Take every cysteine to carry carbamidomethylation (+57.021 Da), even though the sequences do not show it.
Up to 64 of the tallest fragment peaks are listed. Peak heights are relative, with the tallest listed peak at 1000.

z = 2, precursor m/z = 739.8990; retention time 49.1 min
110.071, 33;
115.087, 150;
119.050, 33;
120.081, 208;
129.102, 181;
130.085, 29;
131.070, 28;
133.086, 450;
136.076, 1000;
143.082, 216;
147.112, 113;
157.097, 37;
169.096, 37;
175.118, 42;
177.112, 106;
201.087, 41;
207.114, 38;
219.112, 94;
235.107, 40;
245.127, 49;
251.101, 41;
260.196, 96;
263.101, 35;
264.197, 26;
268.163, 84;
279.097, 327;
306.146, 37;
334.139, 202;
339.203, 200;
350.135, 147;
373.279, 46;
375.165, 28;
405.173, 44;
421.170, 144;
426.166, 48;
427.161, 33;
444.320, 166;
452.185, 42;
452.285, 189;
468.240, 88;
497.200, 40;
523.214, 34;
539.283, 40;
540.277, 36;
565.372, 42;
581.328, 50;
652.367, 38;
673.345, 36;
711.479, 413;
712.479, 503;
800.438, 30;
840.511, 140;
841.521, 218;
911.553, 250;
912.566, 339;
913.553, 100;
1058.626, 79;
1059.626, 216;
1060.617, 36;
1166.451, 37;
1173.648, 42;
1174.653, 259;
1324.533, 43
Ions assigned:
ion	m/z
imm Y	136.08
y(7)+	711.48
y(9)+	911.55
b(2)+	143.08
imm F	120.08
internal-DFA	334.14
internal-PAVA	339.20
internal-PAVAI	452.29
y(1)-H2O+	129.10
y(4)+	444.32
a(2)+	115.09
internal-AYD	350.14
b(4)+	421.17
y(8)+	840.51
y(1)+	147.11
y(2)+	260.20
internal-PAV	268.16
y(10)+	1058.63
internal-YDF	426.17
y(3)+	373.28
internal-PAVAII	565.37
y(11)+	1173.65
internal-AYDF	497.20
b(3)+	306.15
y(1)-NH3+	130.09
Putative peptide: AAYDFAEPAVAIIK (confident)
Molecular formula: C70H107N15O20
Matched intensity: 53%
Bond coverage: 10 of 13
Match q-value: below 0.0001
Protein match: Bifunctional purine biosynthesis protein PurH (purH, A0A9R0NRI4)
Precursor neutral mass: 1477.783 Da

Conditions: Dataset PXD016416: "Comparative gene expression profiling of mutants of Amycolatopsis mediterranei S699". Organism of origin: Amycolatopsis mediterranei S699. Sample details: material: cells. Protease used: trypsin. Instrument for these spectra: Q Exactive.